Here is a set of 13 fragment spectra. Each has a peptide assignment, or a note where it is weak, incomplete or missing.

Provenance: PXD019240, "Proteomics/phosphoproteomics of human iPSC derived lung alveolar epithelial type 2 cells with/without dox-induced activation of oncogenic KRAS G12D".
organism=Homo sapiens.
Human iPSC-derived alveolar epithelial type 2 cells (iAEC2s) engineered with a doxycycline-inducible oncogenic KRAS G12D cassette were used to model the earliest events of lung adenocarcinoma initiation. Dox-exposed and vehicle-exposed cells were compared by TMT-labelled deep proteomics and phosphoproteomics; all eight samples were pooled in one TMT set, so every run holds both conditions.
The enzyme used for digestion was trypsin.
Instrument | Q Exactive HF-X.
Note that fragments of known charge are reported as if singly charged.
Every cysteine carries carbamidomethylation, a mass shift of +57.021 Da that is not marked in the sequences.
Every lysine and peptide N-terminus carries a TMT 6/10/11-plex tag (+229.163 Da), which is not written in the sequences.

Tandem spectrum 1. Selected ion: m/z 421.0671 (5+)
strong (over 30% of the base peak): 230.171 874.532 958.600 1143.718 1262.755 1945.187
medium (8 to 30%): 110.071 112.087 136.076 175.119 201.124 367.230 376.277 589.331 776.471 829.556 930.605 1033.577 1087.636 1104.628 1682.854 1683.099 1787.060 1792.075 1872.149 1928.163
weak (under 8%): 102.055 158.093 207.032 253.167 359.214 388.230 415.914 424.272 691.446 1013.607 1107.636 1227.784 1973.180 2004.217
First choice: EIKEIRPGKTSR [fairly confident, 90%]
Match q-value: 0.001
Assigned peaks:
874.53  y6
1143.72  y8
958.60  b4
230.17  whole tag
175.12  y1
930.61  a4
829.56  b3
112.09  imm(R-NH3)
1227.78  b6
359.21  b1
158.09  y1-NH3
1013.61  y7-NH3
102.06  imm(E)

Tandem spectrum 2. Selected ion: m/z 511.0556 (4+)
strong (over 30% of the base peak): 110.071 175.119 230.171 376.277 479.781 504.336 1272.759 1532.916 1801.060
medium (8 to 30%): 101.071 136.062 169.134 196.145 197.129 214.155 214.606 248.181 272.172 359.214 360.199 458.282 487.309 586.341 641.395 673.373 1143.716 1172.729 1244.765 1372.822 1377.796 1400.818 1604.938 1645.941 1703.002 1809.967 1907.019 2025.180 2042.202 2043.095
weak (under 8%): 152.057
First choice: EVQSLKEQHQK [confident, 99%]
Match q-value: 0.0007
Assigned peaks:
230.17  whole tag
110.07  imm(H)
376.28  y1
504.34  y2
1272.76  b7
1143.72  b6
1400.82  b8
641.40  y3
1244.77  a7
458.28  b2
359.21  b1
487.31  y2-NH3
673.37  b4
1372.82  a8
101.07  imm(Q)
586.34  b3

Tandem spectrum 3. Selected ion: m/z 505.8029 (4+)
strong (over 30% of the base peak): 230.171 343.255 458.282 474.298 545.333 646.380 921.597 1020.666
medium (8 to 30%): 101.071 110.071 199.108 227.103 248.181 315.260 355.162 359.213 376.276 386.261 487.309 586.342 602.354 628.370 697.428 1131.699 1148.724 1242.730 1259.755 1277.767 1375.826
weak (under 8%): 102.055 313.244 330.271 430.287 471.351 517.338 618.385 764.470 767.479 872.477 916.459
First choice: IMATPEQVGKMK [confident, 99%]
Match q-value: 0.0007
Assigned peaks:
230.17  whole tag
921.60  y4
545.33  b3
1020.67  y5
474.30  b2
646.38  b4
343.26  b1
1148.72  y6
376.28  y1
1277.77  y7
628.37  b4-H2O
227.10  int PE
1131.70  y6-NH3
199.11  int TP
1259.76  y7-H2O
315.26  a1
101.07  imm(Q)
355.16  int PEQ
517.34  a3
618.39  a4
102.06  imm(E)
872.48  b6

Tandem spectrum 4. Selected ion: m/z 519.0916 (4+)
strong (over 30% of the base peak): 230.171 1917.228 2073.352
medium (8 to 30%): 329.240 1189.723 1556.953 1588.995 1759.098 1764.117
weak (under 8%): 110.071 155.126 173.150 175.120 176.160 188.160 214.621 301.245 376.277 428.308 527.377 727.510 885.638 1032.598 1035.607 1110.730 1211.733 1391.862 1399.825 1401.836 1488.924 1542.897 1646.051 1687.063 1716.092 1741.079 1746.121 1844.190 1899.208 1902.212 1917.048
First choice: VVVKPEKTEK [fairly confident, 90%]
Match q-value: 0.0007
Assigned peaks:
2073.35  prec
230.17  whole tag
1189.72  y6
329.24  b1
376.28  y1
428.31  b2
301.25  a1
527.38  b3
1646.05  y8
1110.73  b6

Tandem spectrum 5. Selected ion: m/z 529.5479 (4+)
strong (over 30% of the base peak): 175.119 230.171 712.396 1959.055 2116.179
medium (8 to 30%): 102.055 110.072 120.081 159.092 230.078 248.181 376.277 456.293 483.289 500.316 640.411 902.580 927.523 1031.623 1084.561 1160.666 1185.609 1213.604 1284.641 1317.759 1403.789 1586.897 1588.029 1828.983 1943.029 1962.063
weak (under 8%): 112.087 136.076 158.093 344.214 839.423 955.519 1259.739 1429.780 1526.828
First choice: NRPDSGVEEAWKIR [confident, 99%]
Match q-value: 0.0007
Assigned peaks:
230.17  whole tag
712.40  b4
175.12  y1
1403.79  y10
1213.60  b9
902.58  y5
1084.56  b8
159.09  imm(W)
483.29  b2-NH3
1160.67  y7
1284.64  b10
1031.62  y6
927.52  a7
500.32  b2
1185.61  a9
102.06  imm(E)
112.09  imm(R-NH3)
158.09  y1-NH3
955.52  b7
839.42  b6-NH3
1259.74  y8
344.21  b1

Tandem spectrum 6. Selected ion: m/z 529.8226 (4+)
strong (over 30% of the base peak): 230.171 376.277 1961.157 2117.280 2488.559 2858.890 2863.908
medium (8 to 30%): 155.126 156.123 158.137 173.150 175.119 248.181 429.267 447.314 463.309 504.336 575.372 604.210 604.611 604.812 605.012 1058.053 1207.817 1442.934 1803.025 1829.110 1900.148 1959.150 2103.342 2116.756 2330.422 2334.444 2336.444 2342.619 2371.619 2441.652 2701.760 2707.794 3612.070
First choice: LEKQQKIEQER [tentative, 60%]
Assigned peaks:
230.17  whole tag
175.12  y1
1442.93  b6

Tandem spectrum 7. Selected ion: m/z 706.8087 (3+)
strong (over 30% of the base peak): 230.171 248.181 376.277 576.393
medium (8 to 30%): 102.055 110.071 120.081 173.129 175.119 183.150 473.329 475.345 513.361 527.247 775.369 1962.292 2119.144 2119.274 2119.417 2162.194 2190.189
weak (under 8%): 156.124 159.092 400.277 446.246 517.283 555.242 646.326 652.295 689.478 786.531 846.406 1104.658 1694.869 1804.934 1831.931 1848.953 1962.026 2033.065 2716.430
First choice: KLIHLEIKPAIR [tentative, 60%]; AIVKSGGKISLK isolated at M+1 [doubtful, 10%]
Assigned peaks, assuming the first:
230.17  whole tag
110.07  imm(H)
102.06  imm(E)
175.12  y1

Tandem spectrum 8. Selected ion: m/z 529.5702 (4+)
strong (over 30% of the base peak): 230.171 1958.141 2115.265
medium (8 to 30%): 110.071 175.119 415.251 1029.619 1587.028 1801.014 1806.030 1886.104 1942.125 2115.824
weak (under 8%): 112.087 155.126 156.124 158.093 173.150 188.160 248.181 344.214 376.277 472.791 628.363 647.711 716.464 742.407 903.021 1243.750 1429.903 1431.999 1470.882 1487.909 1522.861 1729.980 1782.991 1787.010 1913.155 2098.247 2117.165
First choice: NANVNLKNQKER [fairly confident, 90%]
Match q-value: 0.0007
Assigned peaks:
2115.27  prec
230.17  whole tag
175.12  y1
415.25  b2
344.21  b1
1487.91  y8
1470.88  y8-NH3
112.09  imm(R-NH3)
628.36  b4
742.41  b5
158.09  y1-NH3
1243.75  y6-NH3

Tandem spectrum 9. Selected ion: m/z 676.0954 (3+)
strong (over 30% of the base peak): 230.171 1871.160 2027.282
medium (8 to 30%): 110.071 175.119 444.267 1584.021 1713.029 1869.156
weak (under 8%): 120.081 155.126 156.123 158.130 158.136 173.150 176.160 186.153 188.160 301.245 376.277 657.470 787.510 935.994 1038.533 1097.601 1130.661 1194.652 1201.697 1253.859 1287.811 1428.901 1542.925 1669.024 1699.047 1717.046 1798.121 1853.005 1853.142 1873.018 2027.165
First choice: VDLSEKYKK [fairly confident, 90%]
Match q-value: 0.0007
Assigned peaks:
230.17  whole tag
444.27  b2
376.28  y1
301.25  a1
1253.86  y4
1130.66  b6

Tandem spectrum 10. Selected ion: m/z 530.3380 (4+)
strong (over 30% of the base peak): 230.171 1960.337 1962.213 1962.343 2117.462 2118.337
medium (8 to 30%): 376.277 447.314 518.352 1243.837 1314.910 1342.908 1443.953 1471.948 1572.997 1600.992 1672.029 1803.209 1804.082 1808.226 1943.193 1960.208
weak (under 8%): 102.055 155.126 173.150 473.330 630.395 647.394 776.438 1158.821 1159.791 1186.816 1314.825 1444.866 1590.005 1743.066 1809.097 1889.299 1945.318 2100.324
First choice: KIKEGVEEAAK [confident, 99%]
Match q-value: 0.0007
Assigned peaks:
2118.34  prec
230.17  whole tag
1600.99  b8
1471.95  b7
1314.91  a6
376.28  y1
1243.84  b5
447.31  y2
1342.91  b6
1573.00  a8
518.35  y3
1443.95  a7
1672.03  b9
1186.82  b4
647.39  y4
776.44  y5
1158.82  a4
1743.07  b10
102.06  imm(E)

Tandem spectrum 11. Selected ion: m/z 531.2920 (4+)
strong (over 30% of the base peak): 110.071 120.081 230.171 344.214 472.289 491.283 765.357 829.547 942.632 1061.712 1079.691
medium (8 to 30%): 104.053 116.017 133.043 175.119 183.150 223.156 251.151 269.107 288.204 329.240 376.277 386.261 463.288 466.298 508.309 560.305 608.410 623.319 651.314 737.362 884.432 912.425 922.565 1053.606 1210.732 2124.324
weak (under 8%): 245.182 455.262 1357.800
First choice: GGFCNFMHLKPISR [confident, 99%]
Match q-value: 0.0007
Assigned peaks:
120.08  imm(F)
230.17  whole tag
110.07  imm(H)
1079.69  y7
491.28  b3
942.63  y6
765.36  b5
472.29  y4
829.55  y5
344.21  b2
175.12  y1
133.04  imm(C(cam))
651.31  b4
463.29  a3
1210.73  y8
912.43  b6
884.43  a6
608.41  int HLK
623.32  a4
104.05  imm(M)
737.36  a5
251.15  int HL
269.11  int MH
223.16  int HL-CO
1357.80  y9
455.26  y4-NH3

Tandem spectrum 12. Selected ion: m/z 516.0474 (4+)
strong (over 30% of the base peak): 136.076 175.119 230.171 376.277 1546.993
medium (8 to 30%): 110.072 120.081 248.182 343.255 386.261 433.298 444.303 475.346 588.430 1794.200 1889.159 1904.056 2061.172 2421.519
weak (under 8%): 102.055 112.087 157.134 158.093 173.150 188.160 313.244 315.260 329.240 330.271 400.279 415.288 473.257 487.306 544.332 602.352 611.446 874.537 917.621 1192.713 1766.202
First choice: ITYFDKNYNLRR [fairly confident, 90%]
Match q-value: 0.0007
Assigned peaks:
230.17  whole tag
175.12  y1
136.08  imm(Y)
120.08  imm(F)
2061.17  prec
343.26  b1
444.30  b2
1192.71  y7
112.09  imm(R-NH3)
315.26  a1
158.09  y1-NH3

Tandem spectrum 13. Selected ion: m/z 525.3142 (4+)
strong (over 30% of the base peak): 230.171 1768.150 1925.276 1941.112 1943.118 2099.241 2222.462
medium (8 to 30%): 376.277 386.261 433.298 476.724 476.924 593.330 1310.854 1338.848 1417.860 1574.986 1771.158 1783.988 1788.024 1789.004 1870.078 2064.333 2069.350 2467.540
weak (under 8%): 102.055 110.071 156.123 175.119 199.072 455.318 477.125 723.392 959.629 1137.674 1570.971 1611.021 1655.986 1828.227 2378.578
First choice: KASSEGKSEMK [fairly confident, 90%]
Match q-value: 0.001
Assigned peaks:
230.17  whole tag
376.28  y1
102.06  imm(E)
1137.67  y6
723.39  y4